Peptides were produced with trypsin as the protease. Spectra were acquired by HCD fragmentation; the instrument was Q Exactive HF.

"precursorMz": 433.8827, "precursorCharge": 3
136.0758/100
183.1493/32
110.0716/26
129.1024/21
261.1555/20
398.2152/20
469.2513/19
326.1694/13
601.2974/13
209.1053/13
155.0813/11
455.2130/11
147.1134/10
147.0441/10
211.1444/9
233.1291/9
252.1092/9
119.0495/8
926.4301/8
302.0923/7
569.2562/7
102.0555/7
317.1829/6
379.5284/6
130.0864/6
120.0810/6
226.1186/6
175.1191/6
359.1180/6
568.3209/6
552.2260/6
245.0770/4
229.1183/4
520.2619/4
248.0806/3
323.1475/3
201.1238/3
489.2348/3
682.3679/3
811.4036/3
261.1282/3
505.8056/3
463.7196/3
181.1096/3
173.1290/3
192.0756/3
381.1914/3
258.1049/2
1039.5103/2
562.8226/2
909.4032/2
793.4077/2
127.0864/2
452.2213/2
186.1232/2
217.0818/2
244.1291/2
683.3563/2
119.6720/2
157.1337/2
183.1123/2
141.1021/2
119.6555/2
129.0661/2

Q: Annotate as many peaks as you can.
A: y1 +K = 147.11, y2 +N = 261.16, y3 +H = 398.22, y4 +A = 469.25, y5 +V = 568.32, y6 +N = 682.37, y7 +E = 811.40, y8 +D = 926.43, y8^2 = 463.72, y9 +L = 1039.51, y9^2 = 520.26, y10^3 +P = 379.53, b4 = 489.23, y1-H2O = 129.10, y1-NH3 = 130.09, y2-NH3 = 244.13, y3-NH3 = 381.19, y4-NH3 = 452.22, y8-NH3 = 909.40, a2 = 233.13, internal-AH-CO = 181.11, internal-PL-CO = 183.15, internal-LD-CO = 201.12, internal-AH = 209.11, internal-PL = 211.14, internal-DE-CO = 217.08, internal-LD = 229.12, internal-DE = 245.08, internal-HN = 252.11, internal-AHN = 323.15, internal-PLD = 326.17, internal-DEN = 359.12, internal-PLDE = 455.21, internal-PLDEN = 569.26, immonium E = 102.06, immonium H = 110.07, immonium Y = 136.08

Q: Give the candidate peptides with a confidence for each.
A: YPLDENVAHNK [99%]